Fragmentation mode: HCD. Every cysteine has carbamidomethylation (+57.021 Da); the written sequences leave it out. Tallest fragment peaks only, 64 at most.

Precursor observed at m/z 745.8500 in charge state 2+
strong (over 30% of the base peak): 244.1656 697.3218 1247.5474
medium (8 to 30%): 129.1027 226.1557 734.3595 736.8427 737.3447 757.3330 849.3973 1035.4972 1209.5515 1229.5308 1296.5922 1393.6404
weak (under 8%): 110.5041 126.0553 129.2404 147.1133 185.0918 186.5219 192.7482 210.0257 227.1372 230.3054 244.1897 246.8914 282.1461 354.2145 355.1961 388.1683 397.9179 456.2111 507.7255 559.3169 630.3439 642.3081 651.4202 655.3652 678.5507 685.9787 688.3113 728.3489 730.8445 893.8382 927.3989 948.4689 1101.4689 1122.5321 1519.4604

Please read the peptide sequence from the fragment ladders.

From precursor m/z 745.8500 and charge 2+, the neutral mass comes to 1489.685 Da.

Reading the y ions from the C-terminus, with water plus a proton (19.018) as the start:
y1 147.1133: +128.0955 = K
y2 244.1656: +97.0523 = P
y? 734.3595: +490.1939 = a gap of unknown composition
y? 849.3973: +115.0378 = D
y? 948.4689: +99.0716 = V
y? 1035.4972: +87.0283 = S
y? 1122.5321: +87.0349 = S
y? 1209.5515: +87.0194 = S
y? 1296.5922: +87.0407 = S
y? 1393.6404: +97.0482 = P
Remaining mass between the last y ion and MH+: 97.05 = P

b series, read from the N-terminus, starting from a proton (1.007):
b? 282.1461: +281.1388 = a gap of unknown composition
b? 456.2111: +174.0650 = possibly S + S
b? 642.3081: +186.0970 = a gap, perhaps W, or S + V
b? 757.3330: +115.0249 = D
b? 1247.5474: +490.2144 = a gap of unknown composition
Between the last b ion and the whole peptide (MH+ - H2O): 225.13 = a gap, perhaps K + P

These singly charged ions give only part of the sequence: PPSSSSVD(490.2144 Da)PK.

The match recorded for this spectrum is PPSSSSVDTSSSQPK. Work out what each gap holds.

Gap 490.2144 -> TSSSQ (490.202)
Total: 1489.690 Da calculated, 1489.685 Da from the precursor.

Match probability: 90%
Fragment assignments: [(129.10, "y1-H2O"), (147.11, "y1"), (185.09, "internal PS"), (226.16, "y2-H2O"), (227.14, "y2-NH3"), (244.17, "y2"), (282.15, "b3"), (354.21, "y3-H2O"), (355.20, "y3-NH3"), (456.21, "b5"), (642.31, "b7"), (688.31, "y14-H2O++"), (697.32, "y14++"), (734.36, "y7"), (736.84, "prec-H2O++"), (737.34, "prec-NH3++"), (757.33, "b8"), (849.40, "y8"), (927.40, "b10-H2O"), (948.47, "y9"), (1035.50, "y10"), (1101.47, "b12-H2O"), (1122.53, "y11"), (1209.55, "y12"), (1229.53, "b13-H2O"), (1247.55, "b13"), (1296.59, "y13"), (1393.64, "y14")]